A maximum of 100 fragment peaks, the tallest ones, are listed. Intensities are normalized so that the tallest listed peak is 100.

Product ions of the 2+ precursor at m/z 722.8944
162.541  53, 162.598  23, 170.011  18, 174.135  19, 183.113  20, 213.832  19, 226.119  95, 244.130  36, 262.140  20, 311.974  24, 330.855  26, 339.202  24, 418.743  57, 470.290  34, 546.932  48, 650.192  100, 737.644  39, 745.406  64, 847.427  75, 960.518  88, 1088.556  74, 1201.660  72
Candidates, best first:
- DKIQLINNMLDK (confidence 90%)
Modifications: none; Chemical formula: C62H109N17O20S; Precursor error: -0.9 ppm; Bond coverage: 4 of 11
Annotated peaks:
b2-H2O: 226.119
b2: 244.130
y2: 262.140
b3-H2O: 339.202
y7: 847.427
y8: 960.518
y10: 1201.660

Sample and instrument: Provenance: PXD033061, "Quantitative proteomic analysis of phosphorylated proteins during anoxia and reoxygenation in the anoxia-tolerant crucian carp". Organism(s): Carassius carassius. The study asks how protein phosphorylation in the brain and liver of the anoxia-tolerant crucian carp changes during anoxia and reoxygenation. Fish were kept 5 days in normoxia, 5 days in anoxia, or 5 days in anoxia followed by 1 day of reoxygenation, and phosphopeptides were quantified label-free. This deposit holds only brain runs. Sample details: material: brain; extract: phosphopeptides (TiO2 enrichment). Proteins were cut into peptides with trypsin. The measurements were made on Q Exactive.